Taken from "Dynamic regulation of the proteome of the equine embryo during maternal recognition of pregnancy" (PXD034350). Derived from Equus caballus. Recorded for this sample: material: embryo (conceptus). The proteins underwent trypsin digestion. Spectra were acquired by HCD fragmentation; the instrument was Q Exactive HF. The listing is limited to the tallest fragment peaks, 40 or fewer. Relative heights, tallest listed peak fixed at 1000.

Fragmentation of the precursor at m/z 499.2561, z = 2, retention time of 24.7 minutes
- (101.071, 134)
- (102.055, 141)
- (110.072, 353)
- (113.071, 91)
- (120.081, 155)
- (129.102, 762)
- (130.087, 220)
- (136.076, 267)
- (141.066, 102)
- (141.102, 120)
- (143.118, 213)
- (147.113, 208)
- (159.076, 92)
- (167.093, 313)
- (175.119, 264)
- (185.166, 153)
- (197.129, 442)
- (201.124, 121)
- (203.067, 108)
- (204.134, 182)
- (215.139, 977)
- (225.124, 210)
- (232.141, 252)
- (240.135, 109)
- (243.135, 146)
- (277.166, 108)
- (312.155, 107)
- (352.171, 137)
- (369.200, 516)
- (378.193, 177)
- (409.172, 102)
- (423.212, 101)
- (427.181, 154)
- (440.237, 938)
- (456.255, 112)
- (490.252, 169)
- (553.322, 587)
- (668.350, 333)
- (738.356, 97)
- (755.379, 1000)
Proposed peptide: ELSDIAH[Carbamidomethyl]R
Probability: 0.75
Runners-up: -
Labelled peaks: 175.119 y1, 369.200 y2, 440.237 y3, 553.322 y4, 277.166 y4 2+, 668.350 y5, 755.379 y6, 378.193 y6 2+, 243.135 b2, 352.171 y2-NH3, 423.212 y3-NH3, 738.356 y6-NH3, 225.124 b2-H2O, 312.155 b3-H2O, 427.181 b4-H2O, 102.055 a1, 215.139 a2, 490.252 parent-H2O 2+, 201.124 int. LS, 203.067 int. SD, 110.072 imm H